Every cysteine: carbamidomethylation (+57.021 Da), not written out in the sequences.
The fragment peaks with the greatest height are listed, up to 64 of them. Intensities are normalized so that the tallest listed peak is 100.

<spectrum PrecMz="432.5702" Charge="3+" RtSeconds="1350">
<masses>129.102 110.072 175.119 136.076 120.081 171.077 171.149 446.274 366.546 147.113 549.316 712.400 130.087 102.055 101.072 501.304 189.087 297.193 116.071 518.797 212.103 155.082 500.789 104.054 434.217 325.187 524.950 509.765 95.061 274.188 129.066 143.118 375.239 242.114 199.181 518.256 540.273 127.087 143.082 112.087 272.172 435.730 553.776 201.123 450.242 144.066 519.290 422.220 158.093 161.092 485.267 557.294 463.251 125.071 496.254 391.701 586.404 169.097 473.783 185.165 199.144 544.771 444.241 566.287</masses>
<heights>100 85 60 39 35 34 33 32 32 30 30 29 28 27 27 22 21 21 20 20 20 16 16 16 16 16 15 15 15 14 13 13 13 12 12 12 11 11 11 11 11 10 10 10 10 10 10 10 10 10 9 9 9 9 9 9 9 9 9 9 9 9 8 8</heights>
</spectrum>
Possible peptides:
- STAPGGIPNPEKK, probability 0.90
Elemental formula: C56H94N16O19; Monoisotopic mass: 1294.6881 Da; Error: +0.5 ppm; Bond coverage: 5 of 12; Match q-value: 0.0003; Protein's organism: Homo sapiens; Measured neutral mass: 1294.689 Da
Peak identities: 102.055 is immonium E, 129.102 is y1-H2O, 130.087 is y1-NH3, 147.113 is y1, 161.092 is a2, 171.077 is b2-H2O, 189.087 is b2, 242.114 is b3-H2O, 501.304 is y4, 518.797 is y10(2+), 712.400 is y6

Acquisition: Species in the dataset: Homo sapiens and Mus musculus. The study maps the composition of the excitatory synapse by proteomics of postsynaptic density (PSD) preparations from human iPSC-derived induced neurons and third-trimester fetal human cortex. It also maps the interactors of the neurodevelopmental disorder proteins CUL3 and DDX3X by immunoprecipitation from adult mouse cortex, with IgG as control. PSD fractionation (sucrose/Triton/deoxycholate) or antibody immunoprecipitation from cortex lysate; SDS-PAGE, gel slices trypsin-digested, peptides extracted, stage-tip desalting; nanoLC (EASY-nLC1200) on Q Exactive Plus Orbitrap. Recorded for this sample: strain: hiPSC-derived induced neurons; material: induced neurons; time: 3 weeks; extract: postsynaptic density fraction. Proteolytic enzyme: trypsin. The spectra were recorded with HCD fragmentation.